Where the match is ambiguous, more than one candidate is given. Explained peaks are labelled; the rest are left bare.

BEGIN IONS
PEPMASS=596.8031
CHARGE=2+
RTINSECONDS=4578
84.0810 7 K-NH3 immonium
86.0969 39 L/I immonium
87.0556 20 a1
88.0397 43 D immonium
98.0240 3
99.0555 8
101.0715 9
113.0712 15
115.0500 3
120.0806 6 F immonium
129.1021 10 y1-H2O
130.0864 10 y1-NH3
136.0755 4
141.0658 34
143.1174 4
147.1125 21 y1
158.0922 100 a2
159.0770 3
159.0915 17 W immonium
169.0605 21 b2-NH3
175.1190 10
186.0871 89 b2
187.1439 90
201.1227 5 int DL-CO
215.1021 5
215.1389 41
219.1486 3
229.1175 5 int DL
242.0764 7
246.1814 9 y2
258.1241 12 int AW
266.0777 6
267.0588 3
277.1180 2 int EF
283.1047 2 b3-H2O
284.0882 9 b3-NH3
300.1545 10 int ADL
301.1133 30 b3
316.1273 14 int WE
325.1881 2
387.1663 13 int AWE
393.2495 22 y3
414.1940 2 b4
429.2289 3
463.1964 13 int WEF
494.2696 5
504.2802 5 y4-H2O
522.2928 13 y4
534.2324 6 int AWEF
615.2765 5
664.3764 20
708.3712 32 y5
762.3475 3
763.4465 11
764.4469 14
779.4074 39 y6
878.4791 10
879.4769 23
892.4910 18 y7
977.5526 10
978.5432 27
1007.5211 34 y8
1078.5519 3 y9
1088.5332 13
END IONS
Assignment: NADLAWEFVK
Match confidence: almost certain, 99%
Modifications: none | Molecular formula: C56H81N13O16 | Monoisotopic mass: 1191.5924 Da | Cleavages seen: 9 of 9 | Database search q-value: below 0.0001 | Order not fixed by the main ion series: none

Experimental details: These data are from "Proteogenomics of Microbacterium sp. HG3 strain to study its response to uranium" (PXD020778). Taxonomy: Microbacterium sp. The study examines the proteome of Microbacterium sp. HG3 exposed to 10 µM uranyl nitrate compared with unexposed control cultures. Samples were taken 30 min, 4 h and 24 h after exposure, and spectra were searched against a protein database derived from the strain's complete genome. Sample conditions: strain: HG3. The protease here was trypsin. Measured on Q Exactive HF.